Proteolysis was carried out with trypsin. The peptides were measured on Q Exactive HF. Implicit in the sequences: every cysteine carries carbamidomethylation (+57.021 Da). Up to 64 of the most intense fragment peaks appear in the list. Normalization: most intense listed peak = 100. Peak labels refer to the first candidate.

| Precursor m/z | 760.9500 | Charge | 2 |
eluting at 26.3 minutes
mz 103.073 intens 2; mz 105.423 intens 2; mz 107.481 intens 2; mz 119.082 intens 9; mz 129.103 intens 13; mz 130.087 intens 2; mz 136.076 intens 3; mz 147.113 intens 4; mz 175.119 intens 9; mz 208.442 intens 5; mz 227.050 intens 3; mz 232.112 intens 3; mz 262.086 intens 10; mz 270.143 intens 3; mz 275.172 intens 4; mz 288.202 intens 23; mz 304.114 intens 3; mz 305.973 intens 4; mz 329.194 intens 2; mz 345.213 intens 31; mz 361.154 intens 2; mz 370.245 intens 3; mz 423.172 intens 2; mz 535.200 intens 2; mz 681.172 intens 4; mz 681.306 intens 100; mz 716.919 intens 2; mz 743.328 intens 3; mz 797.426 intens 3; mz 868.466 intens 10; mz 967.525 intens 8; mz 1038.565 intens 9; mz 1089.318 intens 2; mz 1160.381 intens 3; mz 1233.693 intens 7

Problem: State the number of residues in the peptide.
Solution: It contains 13 residues.

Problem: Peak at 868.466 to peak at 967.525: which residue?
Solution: For a gap of 99.059, the match is valine (V), with residue mass 99.068.

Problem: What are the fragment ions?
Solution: 175.119 -> y1; 288.202 -> y2; 370.245 -> b3; 797.426 -> y6; 868.466 -> y7; 967.525 -> y8; 1038.565 -> y9; 1233.693 -> b11

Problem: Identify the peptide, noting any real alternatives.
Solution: LKQLAVAHEKDIR [98%]